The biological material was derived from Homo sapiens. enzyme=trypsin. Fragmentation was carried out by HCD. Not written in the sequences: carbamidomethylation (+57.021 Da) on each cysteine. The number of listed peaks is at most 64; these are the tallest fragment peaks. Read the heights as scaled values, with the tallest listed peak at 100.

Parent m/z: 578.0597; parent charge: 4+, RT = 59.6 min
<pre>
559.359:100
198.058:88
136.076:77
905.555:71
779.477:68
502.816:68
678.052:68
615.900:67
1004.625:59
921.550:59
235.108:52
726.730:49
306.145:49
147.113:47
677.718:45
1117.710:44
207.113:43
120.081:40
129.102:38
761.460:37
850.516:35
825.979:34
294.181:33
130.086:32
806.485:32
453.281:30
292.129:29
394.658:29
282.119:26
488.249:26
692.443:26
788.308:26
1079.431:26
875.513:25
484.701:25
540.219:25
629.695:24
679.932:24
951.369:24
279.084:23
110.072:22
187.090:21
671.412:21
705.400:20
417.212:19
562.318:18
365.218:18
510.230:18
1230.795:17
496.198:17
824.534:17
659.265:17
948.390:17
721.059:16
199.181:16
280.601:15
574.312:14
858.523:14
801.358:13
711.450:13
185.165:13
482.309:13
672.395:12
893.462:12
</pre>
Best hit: M[Oxidation]MSGHVEYQILVVTRLAAFK
How sure: toss-up, 55%
Close rivals: MM[Oxidation]SGHVEYQILVVTRLAAFK (toss-up, 40%)
The fragments leave the site open.
Explained peaks (top candidate):
<pre>
559.359:100 = y10++
198.058:88 = ?
136.076:77 = imm(Y)
905.555:71 = y8
779.477:68 = ?
502.816:68 = y9++
678.052:68 = y18+++ isotope
615.900:67 = y11++
1004.625:59 = y9
921.550:59 = ?
235.108:52 = ?
726.730:49 = ?
306.145:49 = ?
147.113:47 = y1
677.718:45 = y18+++
1117.710:44 = y10
207.113:43 = ?
120.081:40 = imm(F)
129.102:38 = y1-H2O
761.460:37 = y13++
850.516:35 = ?
825.979:34 = y14++
294.181:33 = y2
130.086:32 = y1-NH3
806.485:32 = y7
453.281:30 = y8++
292.129:29 = YQ internal
394.658:29 = b7++
282.119:26 = SGH internal
488.249:26 = ?
692.443:26 = ?
788.308:26 = b7
1079.431:26 = b9
875.513:25 = y15++
484.701:25 = ?
540.219:25 = b9++
629.695:24 = y16+++
679.932:24 = y12++
951.369:24 = b8
279.084:23 = b2
110.072:22 = imm(H)
187.090:21 = ?
671.412:21 = y12-NH3++
705.400:20 = ?
417.212:19 = ?
562.318:18 = ?
365.218:18 = y3
510.230:18 = ?
1230.795:17 = y11
496.198:17 = b5-CH4SO
824.534:17 = ?
659.265:17 = b6
948.390:17 = ?
721.059:16 = ?
199.181:16 = ?
280.601:15 = b5++
574.312:14 = ?
858.523:14 = ?
801.358:13 = ?
711.450:13 = ?
185.165:13 = ?
482.309:13 = ?
672.395:12 = ?
893.462:12 = ?
</pre>
Probable co-eluting peptide: YAAASLPPLPR, charge 2, m/z 578.33; its peaks: 235.108 -> b2, 306.145 -> b3, 482.309 -> y4, 692.443 -> y6, 779.477 -> y7, 850.516 -> y8, 921.550 -> y9